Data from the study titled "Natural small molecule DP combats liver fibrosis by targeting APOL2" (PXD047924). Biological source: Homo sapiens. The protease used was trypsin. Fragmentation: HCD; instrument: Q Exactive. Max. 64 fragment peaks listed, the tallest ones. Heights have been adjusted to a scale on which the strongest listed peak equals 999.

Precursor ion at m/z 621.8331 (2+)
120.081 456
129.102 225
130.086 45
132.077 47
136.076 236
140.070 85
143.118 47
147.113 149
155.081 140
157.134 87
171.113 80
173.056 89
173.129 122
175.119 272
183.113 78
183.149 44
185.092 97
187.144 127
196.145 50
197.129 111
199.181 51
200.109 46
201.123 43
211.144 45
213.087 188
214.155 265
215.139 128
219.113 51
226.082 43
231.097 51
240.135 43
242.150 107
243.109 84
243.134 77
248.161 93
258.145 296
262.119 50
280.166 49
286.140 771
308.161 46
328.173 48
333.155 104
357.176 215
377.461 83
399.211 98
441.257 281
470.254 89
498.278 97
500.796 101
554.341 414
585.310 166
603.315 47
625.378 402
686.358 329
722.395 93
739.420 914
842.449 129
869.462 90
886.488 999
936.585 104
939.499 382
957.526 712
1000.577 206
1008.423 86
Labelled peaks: [(175.12, "y1"), (328.17, "y2"), (441.26, "y3"), (554.34, "y4"), (625.38, "y5"), (739.42, "y6"), (886.49, "y7"), (957.53, "y8"), (173.06, "b2"), (286.14, "b3"), (357.18, "b4"), (722.40, "y6-NH3"), (869.46, "y7-NH3"), (258.15, "a3"), (143.12, "internal GL-CO"), (171.11, "internal GL"), (219.11, "internal AF"), (242.15, "internal GLA"), (262.12, "internal FN"), (333.16, "internal AFN"), (120.08, "immonium F")]
Candidate peptides:
#1 DGLAFNALIH(+15.99)R | high
Chemical formula: C55H87N17O16 | Calculated mass: 1241.6517 Da | Bond coverage: 9 of 10 | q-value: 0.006